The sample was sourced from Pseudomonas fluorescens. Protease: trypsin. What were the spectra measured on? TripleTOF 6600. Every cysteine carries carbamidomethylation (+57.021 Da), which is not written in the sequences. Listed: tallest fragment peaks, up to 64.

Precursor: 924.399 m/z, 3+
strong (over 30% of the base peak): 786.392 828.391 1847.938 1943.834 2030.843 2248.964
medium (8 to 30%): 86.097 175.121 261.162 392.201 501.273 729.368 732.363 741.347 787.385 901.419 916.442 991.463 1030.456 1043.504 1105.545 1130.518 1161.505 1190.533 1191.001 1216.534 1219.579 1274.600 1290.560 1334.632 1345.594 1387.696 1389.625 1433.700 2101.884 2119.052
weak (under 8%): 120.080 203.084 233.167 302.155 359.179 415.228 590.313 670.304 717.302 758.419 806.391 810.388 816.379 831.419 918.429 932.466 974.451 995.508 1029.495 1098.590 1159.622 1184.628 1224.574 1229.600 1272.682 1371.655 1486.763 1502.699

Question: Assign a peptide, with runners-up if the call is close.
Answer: LFMMFASPPDMSAEWSDSGVEGSHR, probability 99%

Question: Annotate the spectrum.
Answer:
86.097,immonium L/I
120.080,immonium F
175.121,y1
233.167,a2
261.162,b2
392.201,b3
670.304,b5
741.347,b6
810.388,y8-H2O
828.391,b7
1030.456,y10
1216.534,y11
1345.594,y12
1943.834,b17
2030.843,b18
2101.884,y20
2248.964,y21

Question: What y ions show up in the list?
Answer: y1, y10, y11, y12, y20 and y21.

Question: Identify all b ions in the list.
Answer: b2, b3, b5, b6, b7, b17 and b18.